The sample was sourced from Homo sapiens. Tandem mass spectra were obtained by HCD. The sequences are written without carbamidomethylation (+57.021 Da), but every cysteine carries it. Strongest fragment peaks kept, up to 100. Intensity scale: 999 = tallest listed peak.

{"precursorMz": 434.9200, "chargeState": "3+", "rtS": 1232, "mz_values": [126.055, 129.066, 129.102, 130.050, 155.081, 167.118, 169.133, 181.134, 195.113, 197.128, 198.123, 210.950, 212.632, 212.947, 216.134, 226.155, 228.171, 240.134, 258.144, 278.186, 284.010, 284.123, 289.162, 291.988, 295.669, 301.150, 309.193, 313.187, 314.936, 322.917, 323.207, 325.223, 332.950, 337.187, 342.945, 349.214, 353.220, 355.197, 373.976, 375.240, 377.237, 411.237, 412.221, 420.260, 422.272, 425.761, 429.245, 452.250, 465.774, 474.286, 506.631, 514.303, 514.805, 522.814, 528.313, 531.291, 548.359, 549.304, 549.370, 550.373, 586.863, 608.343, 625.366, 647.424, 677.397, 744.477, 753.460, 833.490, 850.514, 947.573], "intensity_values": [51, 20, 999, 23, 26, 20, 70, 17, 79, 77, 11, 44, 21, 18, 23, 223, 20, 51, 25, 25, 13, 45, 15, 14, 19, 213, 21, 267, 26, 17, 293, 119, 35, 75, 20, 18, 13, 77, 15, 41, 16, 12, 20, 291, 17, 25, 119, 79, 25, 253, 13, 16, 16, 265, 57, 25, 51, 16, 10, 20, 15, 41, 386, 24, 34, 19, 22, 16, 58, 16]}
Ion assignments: 301.15 (y3 +PGQ), 429.25 (y4 +K), 528.31 (y5 +V), 625.37 (y6 +P), 313.19 (y6²⁺), 753.46 (y7 +K), 377.24 (y7²⁺), 850.51 (y8 +P), 425.76 (y8²⁺), 947.57 (y9 +P), 474.29 (y9²⁺), 522.81 (y10²⁺ +P), 586.86 (y11²⁺ +K), 129.07 (y1-H2O), 130.05 (y1-NH3), 284.12 (y3-NH3), 411.24 (y4-H2O), 412.22 (y4-NH3), 608.34 (y6-NH3), 833.49 (y8-NH3), 465.77 (y9-NH3²⁺), 514.30 (y10-NH3²⁺), 323.21 (int KPP), 325.22 (int KPV), 420.26 (int KPPP), 550.37 (int PKPVK), 647.42 (int PPKPVK), 514.81 (y10-NH3²⁺ 13C)
Putative peptide: [+43.0058]-SKPPPKPVKPGQ (90%)
Modifications: carbamylation on the N-terminus
Molecular formula: C59H99N17O16
Theoretical neutral mass: 1301.7456 Da
Intensity explained: 52%
Source protein: Osteoclast-stimulating factor 1 (OSTF1, Q92882)
Location: 2-13
Precursor neutral mass: 1301.738 Da